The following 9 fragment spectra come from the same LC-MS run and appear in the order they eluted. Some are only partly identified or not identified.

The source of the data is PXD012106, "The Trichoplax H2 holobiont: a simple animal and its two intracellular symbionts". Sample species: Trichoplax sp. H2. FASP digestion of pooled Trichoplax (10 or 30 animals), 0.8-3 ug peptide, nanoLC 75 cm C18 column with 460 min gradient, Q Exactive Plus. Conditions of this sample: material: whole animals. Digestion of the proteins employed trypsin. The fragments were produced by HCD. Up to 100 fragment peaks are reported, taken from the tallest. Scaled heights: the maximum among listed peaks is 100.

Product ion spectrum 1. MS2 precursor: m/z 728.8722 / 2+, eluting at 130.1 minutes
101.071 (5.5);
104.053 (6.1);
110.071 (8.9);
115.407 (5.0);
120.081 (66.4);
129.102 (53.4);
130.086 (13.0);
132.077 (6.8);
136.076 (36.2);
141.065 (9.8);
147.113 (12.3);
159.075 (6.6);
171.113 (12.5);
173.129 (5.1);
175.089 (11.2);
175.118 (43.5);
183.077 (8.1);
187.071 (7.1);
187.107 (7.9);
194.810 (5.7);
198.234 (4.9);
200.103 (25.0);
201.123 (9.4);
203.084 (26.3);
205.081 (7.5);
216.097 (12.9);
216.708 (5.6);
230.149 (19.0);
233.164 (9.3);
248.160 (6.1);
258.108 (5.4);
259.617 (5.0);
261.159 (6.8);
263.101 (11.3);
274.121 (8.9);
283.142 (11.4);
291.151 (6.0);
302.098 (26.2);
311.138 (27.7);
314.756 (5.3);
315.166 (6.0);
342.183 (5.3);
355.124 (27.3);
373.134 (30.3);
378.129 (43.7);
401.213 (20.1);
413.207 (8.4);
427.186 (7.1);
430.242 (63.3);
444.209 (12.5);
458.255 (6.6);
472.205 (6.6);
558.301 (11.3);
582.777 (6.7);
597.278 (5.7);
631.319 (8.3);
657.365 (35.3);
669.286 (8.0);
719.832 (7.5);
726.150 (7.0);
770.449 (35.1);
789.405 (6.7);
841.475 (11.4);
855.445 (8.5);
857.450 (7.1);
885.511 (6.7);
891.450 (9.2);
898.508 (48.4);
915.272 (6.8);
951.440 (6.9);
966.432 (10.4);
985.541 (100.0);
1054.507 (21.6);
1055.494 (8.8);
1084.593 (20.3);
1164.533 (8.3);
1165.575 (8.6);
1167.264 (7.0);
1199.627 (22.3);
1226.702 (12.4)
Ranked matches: {"AN[Deamidated]ADVSGAIVQPASR": "98%"}
What each peak is: 175.118 -> y1 | 430.242 -> y4 | 558.301 -> y5 | 657.365 -> y6 | 770.449 -> y7 | 898.508 -> y9 | 985.541 -> y10 | 1199.627 -> y12 | 187.071 -> b2 | 258.108 -> b3 | 373.134 -> b4 | 472.205 -> b5 | 355.124 -> b4-H2O | 669.286 -> b8-H2O | 159.075 -> a2 | 444.209 -> a5 | 216.097 -> int SGA | 302.098 -> int N[Deamidated]AD | 315.166 -> int VSGA | 101.071 -> immonium Q

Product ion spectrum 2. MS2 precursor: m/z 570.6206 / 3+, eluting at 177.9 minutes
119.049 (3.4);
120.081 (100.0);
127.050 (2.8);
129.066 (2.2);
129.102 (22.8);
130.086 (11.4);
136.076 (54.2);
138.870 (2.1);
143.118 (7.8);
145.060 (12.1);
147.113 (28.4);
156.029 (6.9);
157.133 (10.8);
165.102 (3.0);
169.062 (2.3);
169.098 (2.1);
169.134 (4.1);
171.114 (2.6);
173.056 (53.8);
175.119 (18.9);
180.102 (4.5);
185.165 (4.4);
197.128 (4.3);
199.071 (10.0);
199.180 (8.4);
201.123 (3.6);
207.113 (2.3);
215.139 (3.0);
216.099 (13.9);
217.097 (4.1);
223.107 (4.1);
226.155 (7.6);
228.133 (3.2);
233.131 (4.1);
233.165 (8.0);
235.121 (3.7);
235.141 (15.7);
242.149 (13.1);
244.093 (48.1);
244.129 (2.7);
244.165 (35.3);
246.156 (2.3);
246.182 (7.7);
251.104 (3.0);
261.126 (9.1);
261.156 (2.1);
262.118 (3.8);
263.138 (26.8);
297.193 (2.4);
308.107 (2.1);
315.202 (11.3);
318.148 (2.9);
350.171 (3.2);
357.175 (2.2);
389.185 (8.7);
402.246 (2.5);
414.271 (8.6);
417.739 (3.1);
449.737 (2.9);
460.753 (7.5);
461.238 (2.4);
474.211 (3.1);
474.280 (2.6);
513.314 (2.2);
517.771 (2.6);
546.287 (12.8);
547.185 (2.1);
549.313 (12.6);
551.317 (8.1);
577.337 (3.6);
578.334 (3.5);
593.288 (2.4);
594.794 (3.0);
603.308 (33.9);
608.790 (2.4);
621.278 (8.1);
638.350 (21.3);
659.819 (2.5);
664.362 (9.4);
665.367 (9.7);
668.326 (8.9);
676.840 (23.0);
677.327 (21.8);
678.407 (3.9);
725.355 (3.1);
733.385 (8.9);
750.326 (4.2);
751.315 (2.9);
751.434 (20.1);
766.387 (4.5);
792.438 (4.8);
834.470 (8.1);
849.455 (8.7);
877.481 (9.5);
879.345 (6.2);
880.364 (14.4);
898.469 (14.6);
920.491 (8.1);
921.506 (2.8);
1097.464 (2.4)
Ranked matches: {"DGALFNGNAGDKFNIR picked at isotope +1": "99%"}
What each peak is: 175.119 -> y1 | 402.246 -> y3 | 549.313 -> y4 | 792.438 -> y6 | 849.455 -> y7 | 920.491 -> y8 | 460.753 -> y8++ | 517.771 -> y9++ | 546.287 -> y10++ | 603.308 -> y11++ | 676.840 -> y12++ | 733.385 -> y13++ | 173.056 -> b2 | 244.093 -> b3 | 357.175 -> b4 | 594.794 -> y11-NH3++ | 668.326 -> y12-NH3++ | 145.060 -> a2 | 216.099 -> a3 | 242.149 -> int GAL | 120.081 -> immonium F

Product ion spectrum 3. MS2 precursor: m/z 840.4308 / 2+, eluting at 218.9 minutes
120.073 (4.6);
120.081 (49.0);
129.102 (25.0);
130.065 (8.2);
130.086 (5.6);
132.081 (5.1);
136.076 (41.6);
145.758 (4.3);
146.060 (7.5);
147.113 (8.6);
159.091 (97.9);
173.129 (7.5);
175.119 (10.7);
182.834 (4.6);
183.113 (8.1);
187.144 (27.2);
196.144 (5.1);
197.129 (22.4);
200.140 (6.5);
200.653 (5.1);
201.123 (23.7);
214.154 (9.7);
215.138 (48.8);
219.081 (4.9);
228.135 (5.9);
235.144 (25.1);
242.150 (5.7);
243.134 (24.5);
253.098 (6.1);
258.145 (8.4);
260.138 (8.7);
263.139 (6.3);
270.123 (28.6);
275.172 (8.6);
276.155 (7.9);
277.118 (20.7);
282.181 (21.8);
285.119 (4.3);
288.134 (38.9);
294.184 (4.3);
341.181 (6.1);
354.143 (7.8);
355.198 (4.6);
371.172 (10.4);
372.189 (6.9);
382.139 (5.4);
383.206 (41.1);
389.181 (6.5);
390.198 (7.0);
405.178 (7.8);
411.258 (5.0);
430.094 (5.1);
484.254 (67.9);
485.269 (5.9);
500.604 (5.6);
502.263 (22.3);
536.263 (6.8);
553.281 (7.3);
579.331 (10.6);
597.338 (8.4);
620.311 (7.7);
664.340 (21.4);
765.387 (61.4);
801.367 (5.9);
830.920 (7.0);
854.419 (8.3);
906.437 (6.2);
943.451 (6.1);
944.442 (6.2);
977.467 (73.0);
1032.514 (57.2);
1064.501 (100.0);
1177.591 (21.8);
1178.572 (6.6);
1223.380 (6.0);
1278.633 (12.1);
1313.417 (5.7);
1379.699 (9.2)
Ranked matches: {"ITWTISPDTPAGTYR picked at isotope +1": "99%"}
What each peak is: 175.119 -> y1 | 664.340 -> y6 | 765.387 -> y7 | 977.467 -> y9 | 1064.501 -> y10 | 1177.591 -> y11 | 1278.633 -> y12 | 215.138 -> b2 | 502.263 -> b4 | 197.129 -> b2-H2O | 383.206 -> b3-H2O | 484.254 -> b4-H2O | 597.338 -> b5-H2O | 187.144 -> a2 | 830.920 -> prec-H2O++ | 173.129 -> int IS-CO | 183.113 -> int IS-H2O | 201.123 -> int IS | 260.138 -> int TW-CO | 270.123 -> int TW-H2O | 288.134 -> int TW | 371.172 -> int TWT-H2O | 389.181 -> int TWT | 136.076 -> immonium Y | 159.091 -> immonium W

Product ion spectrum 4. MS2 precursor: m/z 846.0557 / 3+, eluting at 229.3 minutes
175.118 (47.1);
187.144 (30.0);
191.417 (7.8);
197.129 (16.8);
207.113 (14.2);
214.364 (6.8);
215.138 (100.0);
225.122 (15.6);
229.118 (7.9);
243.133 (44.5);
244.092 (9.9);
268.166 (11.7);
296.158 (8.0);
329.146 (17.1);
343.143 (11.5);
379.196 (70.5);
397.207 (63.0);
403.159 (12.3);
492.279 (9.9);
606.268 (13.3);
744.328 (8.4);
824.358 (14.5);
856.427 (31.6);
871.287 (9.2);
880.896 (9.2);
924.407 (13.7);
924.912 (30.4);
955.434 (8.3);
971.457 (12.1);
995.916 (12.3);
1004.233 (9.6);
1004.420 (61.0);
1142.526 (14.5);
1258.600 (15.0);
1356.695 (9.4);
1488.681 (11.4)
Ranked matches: {"ELATIC[Carbamidomethyl]SLC[Carbamidomethyl]NDSSLDYNEFKR picked at isotope +1": "99%"}
What each peak is: 175.118 -> y1 | 856.427 -> y6 | 971.457 -> y7 | 1258.600 -> y10 | 744.328 -> y12++ | 824.358 -> y13++ | 880.896 -> y14++ | 924.407 -> y15++ | 1004.420 -> y16++ | 243.133 -> b2 | 995.916 -> y16-NH3++ | 225.122 -> b2-H2O | 296.158 -> b3-H2O | 397.207 -> b4-H2O | 215.138 -> a2 | 229.118 -> int LD | 244.092 -> int NE | 924.912 -> y15++ isotope

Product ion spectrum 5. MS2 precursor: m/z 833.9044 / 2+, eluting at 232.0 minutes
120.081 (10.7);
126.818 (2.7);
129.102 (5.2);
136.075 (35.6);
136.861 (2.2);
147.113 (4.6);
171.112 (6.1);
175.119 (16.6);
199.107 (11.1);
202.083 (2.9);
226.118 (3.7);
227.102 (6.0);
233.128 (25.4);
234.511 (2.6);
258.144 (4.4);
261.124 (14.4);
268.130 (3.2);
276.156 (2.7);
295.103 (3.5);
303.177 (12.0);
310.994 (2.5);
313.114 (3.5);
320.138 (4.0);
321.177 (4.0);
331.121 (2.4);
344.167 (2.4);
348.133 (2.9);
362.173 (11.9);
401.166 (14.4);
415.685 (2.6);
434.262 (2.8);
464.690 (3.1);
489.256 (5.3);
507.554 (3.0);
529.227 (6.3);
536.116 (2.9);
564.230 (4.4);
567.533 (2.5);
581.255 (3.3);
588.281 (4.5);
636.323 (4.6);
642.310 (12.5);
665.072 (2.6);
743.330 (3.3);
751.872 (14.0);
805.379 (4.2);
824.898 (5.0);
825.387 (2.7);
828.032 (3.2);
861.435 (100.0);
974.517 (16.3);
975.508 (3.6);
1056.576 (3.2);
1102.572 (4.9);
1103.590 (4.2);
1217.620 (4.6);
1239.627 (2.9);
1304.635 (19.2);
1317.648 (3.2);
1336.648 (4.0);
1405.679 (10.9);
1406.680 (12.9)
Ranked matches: {"YPTSDQLPQFWQR picked at isotope +1": "99%"}
What each peak is: 175.119 -> y1 | 303.177 -> y2 | 489.256 -> y3 | 636.323 -> y4 | 861.435 -> y6 | 974.517 -> y7 | 1102.572 -> y8 | 1304.635 -> y10 | 1405.679 -> y11 | 751.872 -> y12++ | 261.124 -> b2 | 362.173 -> b3 | 564.230 -> b5 | 805.379 -> b7 | 233.128 -> a2 | 824.898 -> prec-NH3++ | 171.112 -> int PT-CO | 199.107 -> int PT | 226.118 -> int PQ | 401.166 -> int PTSD | 529.227 -> int PTSDQ | 642.310 -> int PTSDQL | 120.081 -> immonium F | 136.075 -> immonium Y | 1406.680 -> y11 isotope

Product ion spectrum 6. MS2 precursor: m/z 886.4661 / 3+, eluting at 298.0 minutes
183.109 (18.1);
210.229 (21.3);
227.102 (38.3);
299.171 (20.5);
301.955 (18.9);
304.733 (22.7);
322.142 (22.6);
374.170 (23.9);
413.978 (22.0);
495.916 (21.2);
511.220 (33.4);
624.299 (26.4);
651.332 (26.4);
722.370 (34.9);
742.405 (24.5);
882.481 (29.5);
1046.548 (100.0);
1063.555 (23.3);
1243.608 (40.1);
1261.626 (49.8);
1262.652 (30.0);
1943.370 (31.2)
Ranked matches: {"EGASVLNVDGNILIGGTPNIATTTSNK picked at isotope +1": "60%"}
What each peak is: 651.332 -> y6 | 722.370 -> y7 | 1046.548 -> y10 | 1261.626 -> y13 | 1243.608 -> y13-H2O | 299.171 -> int NIA

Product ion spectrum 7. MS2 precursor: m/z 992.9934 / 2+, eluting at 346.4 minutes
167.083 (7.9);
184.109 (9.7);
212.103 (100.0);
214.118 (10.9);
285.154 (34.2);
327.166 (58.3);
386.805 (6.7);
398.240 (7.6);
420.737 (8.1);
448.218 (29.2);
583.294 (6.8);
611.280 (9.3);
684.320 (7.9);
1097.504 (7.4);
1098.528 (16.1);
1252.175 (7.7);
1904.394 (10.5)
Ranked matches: {"NVAYLPN[Deamidated]GQNVLM[Oxidation]NLPNP": "40%", "NVAYLPNGQNVLM[Oxidation]N[Deamidated]LPNP": "10%", "NVAYLPNGQN[Deamidated]VLM[Oxidation]NLPNP": "10%"}
What each peak is, taking the likeliest candidate: 327.166 -> y3 | 214.118 -> b2 | 285.154 -> b3 | 448.218 -> b4 | 212.103 -> y2-H2O | 611.280 -> int PN[Deamidated]GQNV

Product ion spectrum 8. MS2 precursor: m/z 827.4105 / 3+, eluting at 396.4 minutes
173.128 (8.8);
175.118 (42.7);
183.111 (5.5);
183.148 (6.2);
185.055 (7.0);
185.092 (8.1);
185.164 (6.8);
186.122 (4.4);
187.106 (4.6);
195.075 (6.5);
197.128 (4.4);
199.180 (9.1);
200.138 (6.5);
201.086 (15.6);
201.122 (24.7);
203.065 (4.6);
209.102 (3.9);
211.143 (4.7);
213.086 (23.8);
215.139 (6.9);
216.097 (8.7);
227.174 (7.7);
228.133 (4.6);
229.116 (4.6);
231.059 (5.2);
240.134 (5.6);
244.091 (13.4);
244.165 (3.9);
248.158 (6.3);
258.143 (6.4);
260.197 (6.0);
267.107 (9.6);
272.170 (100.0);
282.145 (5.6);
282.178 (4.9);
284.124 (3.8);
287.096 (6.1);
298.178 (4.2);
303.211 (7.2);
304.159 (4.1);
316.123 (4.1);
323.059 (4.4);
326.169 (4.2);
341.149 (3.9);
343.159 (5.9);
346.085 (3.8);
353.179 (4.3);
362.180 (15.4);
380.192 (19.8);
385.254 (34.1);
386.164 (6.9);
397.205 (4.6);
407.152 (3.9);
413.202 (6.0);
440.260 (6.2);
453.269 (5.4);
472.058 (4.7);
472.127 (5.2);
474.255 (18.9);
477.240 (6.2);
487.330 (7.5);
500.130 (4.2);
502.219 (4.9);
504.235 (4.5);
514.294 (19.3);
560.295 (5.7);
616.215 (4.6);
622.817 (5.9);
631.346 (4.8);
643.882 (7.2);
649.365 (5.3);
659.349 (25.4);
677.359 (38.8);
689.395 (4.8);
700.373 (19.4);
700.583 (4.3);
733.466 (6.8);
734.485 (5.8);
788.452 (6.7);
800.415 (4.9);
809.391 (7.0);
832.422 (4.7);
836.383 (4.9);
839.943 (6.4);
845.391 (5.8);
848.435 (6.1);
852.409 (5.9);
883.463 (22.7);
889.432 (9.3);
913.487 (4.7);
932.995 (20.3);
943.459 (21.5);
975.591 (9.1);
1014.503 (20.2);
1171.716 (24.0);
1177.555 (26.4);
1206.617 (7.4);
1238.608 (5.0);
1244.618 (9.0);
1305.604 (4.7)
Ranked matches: {"DDDGNVVSYNDN[Deamidated]PVLEFVAIKR": "55%", "DDDGNVVSYN[Deamidated]DNPVLEFVAIKR": "30%", "DDDGNVVSYNDNPVLEFVAIKR picked at isotope +1": "5%"}
A deamidated peptide is hard to tell from a heavier isotope of the unmodified one.
What each peak is, taking the likeliest candidate: 175.118 -> y1 | 303.211 -> y2 | 487.330 -> y4 | 244.165 -> y4++ | 733.466 -> y6 | 975.591 -> y8 | 1171.716 -> y10 | 643.882 -> y11++ | 839.943 -> y14++ | 883.463 -> y15++ | 932.995 -> y16++ | 231.059 -> b2 | 346.085 -> b3 | 616.215 -> b6 | 200.138 -> y3-NH3++ | 500.130 -> b5-NH3 | 203.065 -> a2

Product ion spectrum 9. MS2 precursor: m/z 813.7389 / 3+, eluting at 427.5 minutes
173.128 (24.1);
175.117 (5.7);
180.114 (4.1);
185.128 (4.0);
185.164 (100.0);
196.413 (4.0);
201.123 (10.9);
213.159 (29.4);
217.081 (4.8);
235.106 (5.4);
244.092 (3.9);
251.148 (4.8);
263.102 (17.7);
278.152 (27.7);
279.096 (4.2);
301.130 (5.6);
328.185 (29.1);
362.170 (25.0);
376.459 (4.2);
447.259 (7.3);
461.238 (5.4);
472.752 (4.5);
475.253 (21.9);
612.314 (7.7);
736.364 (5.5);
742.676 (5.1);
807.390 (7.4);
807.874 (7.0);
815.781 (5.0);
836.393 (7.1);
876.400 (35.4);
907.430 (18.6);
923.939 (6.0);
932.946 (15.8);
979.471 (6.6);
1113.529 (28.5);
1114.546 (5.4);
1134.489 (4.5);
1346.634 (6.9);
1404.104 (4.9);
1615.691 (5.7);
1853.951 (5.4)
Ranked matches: {"LVDFVIHFMEDIDKEISEMK picked at isotope +1": "99%"}
What each peak is: 278.152 -> y2 | 736.364 -> y6 | 979.471 -> y8 | 807.874 -> y13++ | 876.400 -> y14++ | 932.946 -> y15++ | 1113.529 -> y18++ | 213.159 -> b2 | 328.185 -> b3 | 475.253 -> b4 | 1346.634 -> b11 | 923.939 -> y15-H2O++ | 907.430 -> b15-H2O++ | 185.164 -> a2 | 447.259 -> a4 | 807.390 -> prec-H2O+++ | 173.128 -> int IS-CO | 201.123 -> int IS | 217.081 -> int SE | 235.106 -> int DF-CO | 251.148 -> int IH | 263.102 -> int DF | 362.170 -> int VDF | 461.238 -> int VDFV